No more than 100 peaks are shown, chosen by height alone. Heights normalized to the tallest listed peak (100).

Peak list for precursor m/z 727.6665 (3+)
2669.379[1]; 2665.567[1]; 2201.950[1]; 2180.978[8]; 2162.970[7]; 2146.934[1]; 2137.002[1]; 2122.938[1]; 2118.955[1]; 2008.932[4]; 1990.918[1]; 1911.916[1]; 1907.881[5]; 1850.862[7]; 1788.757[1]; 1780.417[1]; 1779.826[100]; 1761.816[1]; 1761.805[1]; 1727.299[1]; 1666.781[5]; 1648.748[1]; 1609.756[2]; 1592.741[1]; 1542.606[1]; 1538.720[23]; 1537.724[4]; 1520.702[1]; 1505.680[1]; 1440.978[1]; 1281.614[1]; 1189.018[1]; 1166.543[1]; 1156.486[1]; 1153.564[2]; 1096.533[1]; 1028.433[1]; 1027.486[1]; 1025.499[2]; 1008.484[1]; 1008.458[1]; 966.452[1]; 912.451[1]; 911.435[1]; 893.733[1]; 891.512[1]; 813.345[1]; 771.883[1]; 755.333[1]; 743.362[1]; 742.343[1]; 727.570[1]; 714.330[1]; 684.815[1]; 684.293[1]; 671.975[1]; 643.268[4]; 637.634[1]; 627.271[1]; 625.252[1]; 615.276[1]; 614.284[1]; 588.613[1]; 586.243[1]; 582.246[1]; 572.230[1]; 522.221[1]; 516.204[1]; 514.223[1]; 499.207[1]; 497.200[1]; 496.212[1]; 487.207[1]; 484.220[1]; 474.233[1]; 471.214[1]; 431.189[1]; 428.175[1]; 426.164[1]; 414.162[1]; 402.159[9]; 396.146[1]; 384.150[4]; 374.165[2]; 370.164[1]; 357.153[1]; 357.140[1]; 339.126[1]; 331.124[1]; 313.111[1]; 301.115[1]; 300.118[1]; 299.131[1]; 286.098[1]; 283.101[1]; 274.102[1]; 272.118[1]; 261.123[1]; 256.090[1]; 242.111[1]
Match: GDTGAP(ox)GAPGSQGAPGLQGMPGER
Conf.: good, 90%
Modifications: oxidation on P6 | Theoretical neutral mass: 2179.9916 Da | Share of listed intensity explained: 83% | Protein match: Collagen alpha-1(I) chain (Col1a1, P11087) | Residues: 699-722 | Organism: Mus musculus | Order not shown by the fragments: G1-D2, P9-R24
Labelled peaks:
1779.83  y19
1538.72  y16
402.16  b5
2180.98  prec
1850.86  y20
1907.88  y21
1666.78  y18
2008.93  y22
643.27  b8
384.15  b5-H2O
1609.76  y17
374.17  a5
313.11  b4-H2O
625.25  b8-H2O
1761.81  y19-H2O
1520.70  y16-H2O
1990.92  y22-H2O
331.12  b4
572.23  b7
274.10  b3
242.11  internal GAP(ox)
256.09  b3-H2O
497.20  b6-H2O
299.13  internal GAP(ox)G

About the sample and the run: The sample is from Mus musculus. The sample: material: sperm from caudal epididymis; time: 8 weeks old; multiplexed genotypes: Tmem232 knockout and wild type. Enzyme used for proteolysis: trypsin. The instrument used was timsTOF Pro. Where isotope peaks gave a fragment's charge, it was converted to its singly charged m/z.